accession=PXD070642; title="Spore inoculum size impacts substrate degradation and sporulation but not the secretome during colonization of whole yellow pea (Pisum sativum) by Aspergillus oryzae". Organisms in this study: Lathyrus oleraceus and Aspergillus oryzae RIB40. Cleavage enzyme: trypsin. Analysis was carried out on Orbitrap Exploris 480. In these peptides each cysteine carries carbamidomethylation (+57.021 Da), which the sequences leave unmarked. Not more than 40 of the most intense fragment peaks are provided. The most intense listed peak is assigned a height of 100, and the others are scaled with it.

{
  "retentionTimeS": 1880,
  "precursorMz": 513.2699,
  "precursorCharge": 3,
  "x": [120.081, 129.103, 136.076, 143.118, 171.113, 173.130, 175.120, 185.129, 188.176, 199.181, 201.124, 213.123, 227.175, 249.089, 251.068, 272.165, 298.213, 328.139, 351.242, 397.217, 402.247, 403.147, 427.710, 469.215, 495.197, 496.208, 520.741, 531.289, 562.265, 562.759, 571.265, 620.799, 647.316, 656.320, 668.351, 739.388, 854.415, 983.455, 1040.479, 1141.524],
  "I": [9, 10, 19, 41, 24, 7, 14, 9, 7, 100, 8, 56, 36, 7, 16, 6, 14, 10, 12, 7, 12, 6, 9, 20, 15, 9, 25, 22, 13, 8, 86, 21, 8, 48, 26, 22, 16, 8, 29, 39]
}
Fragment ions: 175.120 y1, 402.247 y3, 531.289 y4, 668.351 y5, 739.388 y6, 854.415 y7, 427.710 y7^2, 983.455 y8, 1040.479 y9, 520.741 y9^2, 1141.524 y10, 571.265 y10^2, 620.799 y11^2, 656.320 y12^2, 227.175 b2, 298.213 b3, 562.265 y10-H2O^2, 562.759 y10-NH3^2, 647.316 y12-H2O^2, 199.181 a2, 143.118 internal AV-CO, 171.113 internal AV, 173.130 internal VT-CO, 185.129 internal IA, 201.124 internal VT, 403.147 internal TGED
Proposed sequence: IIAVTGEDAHEVQR (prob. 99%)
Molecular formula: C65H108N20O23
Precursor error: -1.1 ppm
Protein match: Alanine--tRNA ligase (ALA1, Q2TZ34)
Measured neutral mass: 1536.788 Da
Residues the ladder does not order: V12-Q13